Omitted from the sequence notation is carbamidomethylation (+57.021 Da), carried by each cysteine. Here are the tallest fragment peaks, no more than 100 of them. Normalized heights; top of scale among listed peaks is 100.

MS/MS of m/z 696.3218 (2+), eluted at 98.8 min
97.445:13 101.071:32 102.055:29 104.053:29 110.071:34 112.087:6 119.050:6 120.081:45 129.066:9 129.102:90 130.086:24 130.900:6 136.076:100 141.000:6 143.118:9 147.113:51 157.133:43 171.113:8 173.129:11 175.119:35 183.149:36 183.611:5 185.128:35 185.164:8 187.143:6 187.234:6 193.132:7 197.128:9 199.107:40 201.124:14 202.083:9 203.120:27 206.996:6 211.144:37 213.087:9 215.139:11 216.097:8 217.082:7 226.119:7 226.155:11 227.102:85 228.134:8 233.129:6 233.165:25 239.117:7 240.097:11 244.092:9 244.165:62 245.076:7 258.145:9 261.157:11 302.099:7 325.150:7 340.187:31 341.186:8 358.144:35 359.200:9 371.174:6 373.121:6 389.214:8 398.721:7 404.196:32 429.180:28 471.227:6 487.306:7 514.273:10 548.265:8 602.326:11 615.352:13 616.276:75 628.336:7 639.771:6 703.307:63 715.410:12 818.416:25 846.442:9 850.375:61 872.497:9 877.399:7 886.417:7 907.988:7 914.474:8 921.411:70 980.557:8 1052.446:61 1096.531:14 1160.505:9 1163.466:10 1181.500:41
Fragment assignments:
ion	m/z
y1 +K	147.113
y2 +P	244.165
y3 +C	404.196
y5 +PD	616.276
y6 +S	703.307
y7 +F	850.375
y8 +A	921.411
y9 +M	1052.446
y10 +E	1181.500
y11^2 +P	639.771
b2 +LP	211.144
b3 +E	340.187
b4 +M	471.227
y1-H2O	129.102
y1-NH3	130.086
y2-H2O	226.155
b2-H2O	193.132
a2	183.149
PE-CO internal	199.107
PD internal	213.087
PE internal	227.102
PEM internal	358.144
PEMA internal	429.180
E immonium	102.055
M immonium	104.053
F immonium	120.081
Best hit: LPEMAFSPDCPK (confidence 99%)
Mods: only the fixed ones
Elemental formula: C61H94N14O19S2
Calculated monoisotopic mass: 1390.6261 Da
Matched intensity: 57%
Backbone bonds with an ion: 10 of 11
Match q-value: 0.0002
From protein: Ubiquitin-like modifier-activating enzyme ATG7 (Atg7, Q9D906)
Neutral mass: 1390.629 Da
Stretches of unproven order: P8-D9

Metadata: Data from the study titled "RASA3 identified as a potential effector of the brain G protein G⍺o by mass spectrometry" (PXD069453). Species of origin: Mus musculus. The study asks whether activated Gαo directly binds effector proteins in the brain. Gαo complexes were immunopurified from mouse brain lysates pretreated with GDP or GTPγS, with control IgG immunoprecipitations as negative controls, in triplicate, and analysed by LC-MS/MS to find proteins enriched with active Gαo. Conditions of this sample: material: whole brain lysate immunoprecipitate; treatment: anti-Gαo IP, GTPγS; dose: 100 µM nucleotide; extract: gel plug in-gel tryptic digest. Digest: trypsin. The mass spectrometer used was Q Exactive Plus, with HCD as the fragmentation method.